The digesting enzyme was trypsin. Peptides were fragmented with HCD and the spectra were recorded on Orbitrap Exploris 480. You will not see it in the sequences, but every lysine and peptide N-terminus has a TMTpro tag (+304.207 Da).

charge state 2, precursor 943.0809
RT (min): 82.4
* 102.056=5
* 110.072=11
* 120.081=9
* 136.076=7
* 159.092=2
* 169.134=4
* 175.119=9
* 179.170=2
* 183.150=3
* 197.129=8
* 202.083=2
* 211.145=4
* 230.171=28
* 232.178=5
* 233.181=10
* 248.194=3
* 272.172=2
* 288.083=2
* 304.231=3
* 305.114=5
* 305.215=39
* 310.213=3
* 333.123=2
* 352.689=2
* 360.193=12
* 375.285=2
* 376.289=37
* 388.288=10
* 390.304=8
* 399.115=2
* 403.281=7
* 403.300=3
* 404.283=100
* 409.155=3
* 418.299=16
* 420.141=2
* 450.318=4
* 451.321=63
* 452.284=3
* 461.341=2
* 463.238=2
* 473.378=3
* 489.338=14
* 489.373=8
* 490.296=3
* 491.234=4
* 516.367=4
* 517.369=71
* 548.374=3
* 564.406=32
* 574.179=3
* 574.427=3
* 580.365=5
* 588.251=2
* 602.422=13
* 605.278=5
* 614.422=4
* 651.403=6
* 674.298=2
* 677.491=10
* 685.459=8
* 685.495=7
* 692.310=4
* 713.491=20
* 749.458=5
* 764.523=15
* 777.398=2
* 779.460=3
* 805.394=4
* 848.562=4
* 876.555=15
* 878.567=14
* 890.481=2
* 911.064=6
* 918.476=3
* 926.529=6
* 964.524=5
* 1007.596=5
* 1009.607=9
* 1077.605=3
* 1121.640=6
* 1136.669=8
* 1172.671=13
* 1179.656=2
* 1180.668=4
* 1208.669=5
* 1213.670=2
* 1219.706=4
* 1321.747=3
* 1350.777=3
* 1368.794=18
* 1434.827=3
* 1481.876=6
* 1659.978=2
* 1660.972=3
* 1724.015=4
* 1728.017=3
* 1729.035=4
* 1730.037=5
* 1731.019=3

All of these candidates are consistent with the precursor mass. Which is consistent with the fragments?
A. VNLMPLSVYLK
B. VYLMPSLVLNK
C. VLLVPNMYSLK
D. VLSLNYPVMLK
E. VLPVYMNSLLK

(E)
Matched b and y ions stand at 6 for A, 4 for B, 8 for C, 8 for D and 19 for E.

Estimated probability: 99%
Peaks accounted for:
  451.321 y1
  564.406 y2
  677.491 y3
  764.523 y4
  878.567 y5
  1009.607 y6
  1172.671 y7
  1368.794 y9
  1481.876 y10
  404.283 b1
  517.369 b2
  614.422 b3
  713.491 b4
  876.555 b5
  1007.596 b6
  1121.640 b7
  1208.669 b8
  1321.747 b9
  1434.827 b10
  1350.777 y9-18
  376.289 a1
  489.373 a2
  685.495 a4
  848.562 a5
  169.134 int(PV-28)
  183.150 int(LP-28)
  197.129 int(PV)
  202.083 int(NS)
  211.145 int(LP)
  310.213 int(LPV)
  333.123 int(MNS)
  360.193 int(PVY)
  409.155 int(YMN)
  491.234 int(PVYM)
  605.278 int(PVYMN)
  692.310 int(PVYMNS)
  136.076 immonium Y
  305.215 tag ion